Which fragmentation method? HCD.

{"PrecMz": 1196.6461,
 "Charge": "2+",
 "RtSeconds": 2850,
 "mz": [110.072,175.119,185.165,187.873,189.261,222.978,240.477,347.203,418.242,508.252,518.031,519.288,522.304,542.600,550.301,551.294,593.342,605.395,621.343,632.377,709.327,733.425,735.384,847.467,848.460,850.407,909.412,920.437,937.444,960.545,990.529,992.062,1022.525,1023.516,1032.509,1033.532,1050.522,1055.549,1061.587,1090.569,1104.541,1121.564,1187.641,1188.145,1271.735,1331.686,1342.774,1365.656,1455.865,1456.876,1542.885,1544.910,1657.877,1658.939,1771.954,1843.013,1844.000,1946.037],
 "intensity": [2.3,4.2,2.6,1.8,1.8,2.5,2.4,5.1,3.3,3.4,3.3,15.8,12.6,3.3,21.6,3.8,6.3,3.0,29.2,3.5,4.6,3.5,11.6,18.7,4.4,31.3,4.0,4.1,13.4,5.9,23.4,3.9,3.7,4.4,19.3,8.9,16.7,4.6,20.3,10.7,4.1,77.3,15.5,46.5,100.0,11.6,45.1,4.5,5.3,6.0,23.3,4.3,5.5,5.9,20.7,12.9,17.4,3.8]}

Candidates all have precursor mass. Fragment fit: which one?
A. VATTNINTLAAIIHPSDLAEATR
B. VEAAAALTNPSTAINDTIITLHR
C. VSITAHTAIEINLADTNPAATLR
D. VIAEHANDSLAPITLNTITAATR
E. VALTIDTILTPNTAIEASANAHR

D, VIAEHANDSLAPITLNTITAATR. Matched b and y ions stand at 2 for A, 1 for B, 1 for C, 25 for D and 1 for E.

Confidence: 0.99
Labelled peaks: [(175.12, "y1 +R"), (347.20, "y3 +AT"), (418.24, "y4 +A"), (519.29, "y5 +T"), (632.38, "y6 +I"), (733.43, "y7 +T"), (847.47, "y8 +N"), (960.55, "y9 +L"), (1061.59, "y10 +T"), (1271.74, "y12 +PI"), (1342.77, "y13 +A"), (1455.87, "y14 +L"), (1542.89, "y15 +S"), (1771.95, "y17 +ND"), (1843.01, "y18 +A"), (990.53, "y19²⁺ +H"), (1090.57, "y21²⁺ +AE"), (550.30, "b5"), (621.34, "b6 +A"), (735.38, "b7 +N"), (850.41, "b8 +D"), (937.44, "b9 +S"), (1050.52, "b10 +L"), (1121.56, "b11 +A"), (1331.69, "b13 +PI"), (1032.51, "b10-H2O"), (1104.54, "b11-NH3"), (185.17, "a2"), (522.30, "a5"), (593.34, "a6"), (1022.53, "a10"), (1187.64, "p-H2O²⁺"), (1188.15, "p-NH3²⁺"), (110.07, "imm H"), (1456.88, "y14 isotope"), (1844.00, "y18 isotope")]